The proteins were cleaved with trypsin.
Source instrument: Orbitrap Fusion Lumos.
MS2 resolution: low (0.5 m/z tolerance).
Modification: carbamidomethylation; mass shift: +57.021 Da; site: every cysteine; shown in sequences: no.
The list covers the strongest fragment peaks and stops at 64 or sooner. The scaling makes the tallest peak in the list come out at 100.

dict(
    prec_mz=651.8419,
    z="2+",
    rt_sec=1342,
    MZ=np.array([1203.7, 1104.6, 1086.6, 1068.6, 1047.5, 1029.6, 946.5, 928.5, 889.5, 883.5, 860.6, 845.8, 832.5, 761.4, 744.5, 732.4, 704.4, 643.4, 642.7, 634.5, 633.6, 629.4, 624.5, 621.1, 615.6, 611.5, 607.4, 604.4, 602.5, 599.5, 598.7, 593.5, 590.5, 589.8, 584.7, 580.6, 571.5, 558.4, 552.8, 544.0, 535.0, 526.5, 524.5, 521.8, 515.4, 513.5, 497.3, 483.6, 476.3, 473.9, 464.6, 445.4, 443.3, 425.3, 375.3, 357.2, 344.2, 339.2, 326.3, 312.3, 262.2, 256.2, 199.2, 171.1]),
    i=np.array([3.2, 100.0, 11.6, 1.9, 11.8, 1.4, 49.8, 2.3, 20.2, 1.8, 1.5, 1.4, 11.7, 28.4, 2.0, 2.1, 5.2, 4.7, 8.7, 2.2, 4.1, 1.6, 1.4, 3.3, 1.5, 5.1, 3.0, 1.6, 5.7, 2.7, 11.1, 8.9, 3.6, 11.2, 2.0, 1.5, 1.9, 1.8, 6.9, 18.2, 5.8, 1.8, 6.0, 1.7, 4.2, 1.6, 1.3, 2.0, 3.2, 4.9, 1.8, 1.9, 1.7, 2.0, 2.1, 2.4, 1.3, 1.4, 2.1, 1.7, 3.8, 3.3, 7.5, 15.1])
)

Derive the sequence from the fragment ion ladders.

Neutral mass 1301.669 Da (precursor m/z 651.8419, 2+).

In the y series, reading runs from the C-terminus and begins at water plus a proton (19.018):
y2 262.2: +243.2 = a gap that fits D + K/Q, or E + N, or G + W, or R + S (order open)
y3 375.3: +113.1 = L/I
y4 476.3: +101.0 = T
y5 590.5: +114.2 = N
y6 704.4: +113.9 = N
y7 761.4: +57.0 = G
y8 832.5: +71.1 = A
y9 889.5: +57.0 = G
y10 946.5: +57.0 = G
y? 1203.7: +257.2 = a gap that fits A + W, or C(+57.02) + P, or E + K/Q, or R + T (order open)
Delta mass, final y ion to intact peptide (MH+): 99.0 = V

So far the sequence reads V[257.2]GGAGNNTL[243.2], with masses in place of the unread parts. L is written for L/I.

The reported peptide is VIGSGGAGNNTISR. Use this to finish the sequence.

IGS weighs 257.138, for the gap of 257.2.
SR weighs 243.133, for the gap of 243.2.
Peptide mass: 1301.669 Da (calculated).

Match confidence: 99%
Peak identities: 946.5 = y10+ | 761.4 = y7+ | 889.5 = y9+ | 832.5 = y8+ | 593.5 = y13-H2O++ | 642.7 = prec-H2O++ | 602.5 = y13++ | 704.4 = y6+ | 473.9 = y10++ | 262.2 = y2+ | 590.5 = y5+ | 476.3 = y4+ | 1203.7 = y13+ | 375.3 = y3+ | 744.5 = y7-NH3+